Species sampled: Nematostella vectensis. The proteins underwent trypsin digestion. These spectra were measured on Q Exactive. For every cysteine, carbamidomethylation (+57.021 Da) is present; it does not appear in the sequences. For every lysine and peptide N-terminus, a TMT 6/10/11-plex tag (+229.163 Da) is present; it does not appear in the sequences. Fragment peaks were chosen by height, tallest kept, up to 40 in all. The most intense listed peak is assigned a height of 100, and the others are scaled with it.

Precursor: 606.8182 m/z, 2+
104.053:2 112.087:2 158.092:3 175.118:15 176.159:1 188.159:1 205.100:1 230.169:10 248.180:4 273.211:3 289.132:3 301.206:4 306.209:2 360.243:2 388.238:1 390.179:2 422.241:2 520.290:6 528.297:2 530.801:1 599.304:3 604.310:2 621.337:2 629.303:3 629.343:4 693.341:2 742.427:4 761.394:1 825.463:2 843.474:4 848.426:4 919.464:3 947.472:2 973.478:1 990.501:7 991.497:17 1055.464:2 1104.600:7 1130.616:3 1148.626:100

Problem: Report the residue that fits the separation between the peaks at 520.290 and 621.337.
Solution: The gap equals 101.047 and corresponds to threonine (T), which has a residue mass of 101.048.

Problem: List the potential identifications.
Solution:
#1 ASGM[Oxidation]TLTMR (99%)

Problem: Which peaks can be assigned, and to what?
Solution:
mz,ion
175.12,y1
520.29,y4
621.34,y5
301.21,b1
388.24,b2
693.34,b5
158.09,y1-NH3
289.13,y2-NH3
390.18,y3-NH3
604.31,y5-NH3
761.39,y7-CH4SO
848.43,y8-CH4SO
528.30,b4-CH4SO
629.34,b5-CH4SO
742.43,b6-CH4SO
843.47,b7-CH4SO
273.21,a1
360.24,a2
104.05,imm(M)
112.09,imm(R-NH3)
230.17,intact tag

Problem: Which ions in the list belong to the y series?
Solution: y1, y4 and y5.

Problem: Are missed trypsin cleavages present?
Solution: Missed sites: 0.